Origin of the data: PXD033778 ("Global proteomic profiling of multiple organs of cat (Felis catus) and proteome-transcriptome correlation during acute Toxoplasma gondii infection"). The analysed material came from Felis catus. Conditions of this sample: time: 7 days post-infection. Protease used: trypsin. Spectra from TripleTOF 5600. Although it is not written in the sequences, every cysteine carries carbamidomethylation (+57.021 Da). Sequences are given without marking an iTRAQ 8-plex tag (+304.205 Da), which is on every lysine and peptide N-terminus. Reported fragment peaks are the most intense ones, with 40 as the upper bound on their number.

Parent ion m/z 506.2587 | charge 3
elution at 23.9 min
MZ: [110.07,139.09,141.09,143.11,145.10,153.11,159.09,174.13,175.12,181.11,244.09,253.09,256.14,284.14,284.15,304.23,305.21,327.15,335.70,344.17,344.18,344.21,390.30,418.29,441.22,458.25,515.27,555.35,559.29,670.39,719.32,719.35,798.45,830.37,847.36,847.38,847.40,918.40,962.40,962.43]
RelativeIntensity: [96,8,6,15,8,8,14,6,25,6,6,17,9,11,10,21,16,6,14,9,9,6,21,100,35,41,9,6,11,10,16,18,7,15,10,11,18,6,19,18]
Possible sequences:
1. LHDQCTPWR (confident, 99%)
Modifications: only the fixed ones; Calculated mass: 1515.7559 Da; Intensity explained: 73%; Protein match: Folate receptor-like domain-containing protein (FOLR1, A0ABI8A8Q2); Residues: 53-61; Stretches of unproven order: P7-W8
Assignments: y1 (175.12), y3 (458.25), y4 (559.29), y5 (719.32), y6 (847.38), y7 (962.40), b1 (418.29), b2 (555.35), b3 (670.39), b3^2 (335.70), b4 (798.45), y2-17 (344.17), y3-17 (441.22), y6-17 (830.37), a1 (390.30), int DQ (244.09), int HD (253.09), int PW-28 (256.14), int PW (284.14), imm(H) (110.07), imm(W) (159.09), cleaved tag (305.21)